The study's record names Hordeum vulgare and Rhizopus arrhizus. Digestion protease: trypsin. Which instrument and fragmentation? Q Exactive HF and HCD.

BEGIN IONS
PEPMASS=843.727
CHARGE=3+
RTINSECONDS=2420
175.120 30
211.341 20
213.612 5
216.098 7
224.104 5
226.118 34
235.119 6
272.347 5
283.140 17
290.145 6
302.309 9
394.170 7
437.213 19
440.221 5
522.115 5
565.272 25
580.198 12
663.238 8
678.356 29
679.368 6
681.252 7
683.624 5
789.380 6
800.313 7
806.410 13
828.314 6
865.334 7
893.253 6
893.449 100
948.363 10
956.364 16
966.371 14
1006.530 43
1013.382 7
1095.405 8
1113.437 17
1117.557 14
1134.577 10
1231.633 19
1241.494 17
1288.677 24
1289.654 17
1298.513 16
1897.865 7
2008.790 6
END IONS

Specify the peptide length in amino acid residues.
Its length is 22 residues.

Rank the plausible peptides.
1. LGDPHDDDTFQGPQISQLQFDR: near certain

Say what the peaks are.
y1+ at 175.12, y2+ at 290.15, y3+ at 437.21, y4+ at 565.27, y4++ at 283.14, y5+ at 678.36, y6+ at 806.41, y7+ at 893.45, y8+ at 1006.53, y9+ at 1134.58, y10+ at 1231.63, y11+ at 1288.68, b8+ at 865.33, b9+ at 966.37, b10+ at 1113.44, b11+ at 1241.49, b12+ at 1298.51, y6-NH3+ at 789.38, y9-NH3+ at 1117.56, b9-H2O+ at 948.36, internal SQ at 216.10, internal PQ at 226.12, internal PH at 235.12, internal PHDDD at 580.20

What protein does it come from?
Aldehyde dehydrogenase domain-containing protein (G6F51_004924, A0A9P7CCA1, Rhizopus oryzae), residues 326 to 347 (not unique: other genes encoding it, 1).

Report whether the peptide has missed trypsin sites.
None present.

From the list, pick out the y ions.
y1, y2, y3, y4, y5, y6, y7, y8, y9, y10 and y11.

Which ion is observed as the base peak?
The m/z 893.449 peak is y7+, meaning the last 7 residues (SQLQFDR), charge 1+.